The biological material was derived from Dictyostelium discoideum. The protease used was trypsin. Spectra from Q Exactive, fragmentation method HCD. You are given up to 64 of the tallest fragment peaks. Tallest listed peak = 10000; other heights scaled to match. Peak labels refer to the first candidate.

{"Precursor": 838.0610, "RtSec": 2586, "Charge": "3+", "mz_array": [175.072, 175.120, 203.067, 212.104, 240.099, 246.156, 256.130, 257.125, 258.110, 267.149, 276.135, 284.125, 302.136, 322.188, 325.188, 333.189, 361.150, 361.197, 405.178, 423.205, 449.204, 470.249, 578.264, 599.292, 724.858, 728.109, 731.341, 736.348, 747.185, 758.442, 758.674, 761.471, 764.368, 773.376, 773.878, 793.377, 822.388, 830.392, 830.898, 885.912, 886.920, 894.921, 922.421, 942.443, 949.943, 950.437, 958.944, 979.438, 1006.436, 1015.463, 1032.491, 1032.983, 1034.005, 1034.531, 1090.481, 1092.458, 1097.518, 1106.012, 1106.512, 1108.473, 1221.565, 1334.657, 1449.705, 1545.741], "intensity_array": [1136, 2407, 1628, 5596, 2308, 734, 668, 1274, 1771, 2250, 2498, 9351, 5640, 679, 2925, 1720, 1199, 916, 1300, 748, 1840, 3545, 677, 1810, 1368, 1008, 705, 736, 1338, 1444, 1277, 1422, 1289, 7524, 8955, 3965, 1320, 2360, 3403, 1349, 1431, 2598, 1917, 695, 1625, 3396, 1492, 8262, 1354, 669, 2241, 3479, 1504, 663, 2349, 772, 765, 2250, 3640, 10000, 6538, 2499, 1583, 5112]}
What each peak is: 175.07 is a2+, 175.12 is y1+, 203.07 is b2+, 212.10 is internal NP, 240.10 is internal QE-H2O, 246.16 is y2+, 258.11 is internal QE, 276.14 is internal FQ, 284.13 is b3-H2O+, 302.14 is b3+, 325.19 is internal PNL, 333.19 is y3+, 405.18 is internal FQE, 423.21 is internal FFQ, 449.20 is b4+, 470.25 is y4+, 578.26 is b5-H2O+, 599.29 is y5+, 724.86 is y13++, 736.35 is y6+, 764.37 is y14-H2O++, 773.38 is y14++, 773.88 is y14++ iso1, 793.38 is y7+, 830.39 is y15++, 830.90 is y15++ iso1, 885.91 is y16-H2O++, 894.92 is y16++, 922.42 is y8+, 949.94 is y17-H2O++, 950.44 is y17-NH3++, 958.94 is y17++, 979.44 is y9+, 1032.49 is y18++, 1090.48 is b19++, 1097.52 is y19-NH3++, 1106.01 is y19++, 1106.51 is y19++ iso1, 1108.47 is y10+, 1221.57 is y11+, 1334.66 is y12+, 1545.74 is y14+
ID: DSVFFQENPNLIEGEGHEHSAR
Reliability: very high
Mods: none | Chemical formula: C108H158N32O38 | Monoisotopic mass: 2511.1415 Da | Error: +7.8 ppm | Share of listed intensity explained: 83% | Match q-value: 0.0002 | Protein: Vacuolar proton translocating ATPase 100 kDa subunit (vatM, Q54E04) | Position in protein: 141-162 | Observed mass: 2511.161 Da | Residues the ladder does not order: D1-S2